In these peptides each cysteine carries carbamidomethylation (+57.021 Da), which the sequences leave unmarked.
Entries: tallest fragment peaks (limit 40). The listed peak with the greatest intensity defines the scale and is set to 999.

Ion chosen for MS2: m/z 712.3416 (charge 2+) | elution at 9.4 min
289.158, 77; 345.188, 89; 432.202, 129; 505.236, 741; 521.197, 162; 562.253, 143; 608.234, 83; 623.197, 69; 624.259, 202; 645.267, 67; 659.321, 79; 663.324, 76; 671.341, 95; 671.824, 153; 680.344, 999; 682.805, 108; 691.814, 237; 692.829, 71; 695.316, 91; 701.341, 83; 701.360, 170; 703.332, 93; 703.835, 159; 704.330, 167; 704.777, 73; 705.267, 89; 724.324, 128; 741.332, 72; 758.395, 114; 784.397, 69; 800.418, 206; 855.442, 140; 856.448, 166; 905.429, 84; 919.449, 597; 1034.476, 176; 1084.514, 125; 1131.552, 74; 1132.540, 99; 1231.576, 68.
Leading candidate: KFNDPVVQSDM[Oxidation]K [0.90]
Calculated mass: 1422.6813 Da | Error: -8.9 ppm | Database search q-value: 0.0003 | Precursor neutral mass: 1422.669 Da
Ions assigned: 505.236 b4, 624.259 y5, 680.344 precursor-CH4SO++, 701.360 b6, 703.332 precursor-H2O++, 703.835 precursor-NH3++, 704.330 precursor-NH3++ isotope, 758.395 y7-CH4SO, 800.418 b7, 919.449 y8, 1034.476 y9, 1084.514 y10-CH4SO

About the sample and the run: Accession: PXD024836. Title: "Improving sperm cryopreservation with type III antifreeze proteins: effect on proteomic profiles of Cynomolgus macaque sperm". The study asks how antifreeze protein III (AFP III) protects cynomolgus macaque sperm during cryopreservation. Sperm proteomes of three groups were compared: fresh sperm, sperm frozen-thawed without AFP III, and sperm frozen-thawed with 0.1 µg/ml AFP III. Experimental condition: organism: Macaca fascicularis; material: sperm. Protease for the digest: trypsin. Data acquired on timsTOF Pro.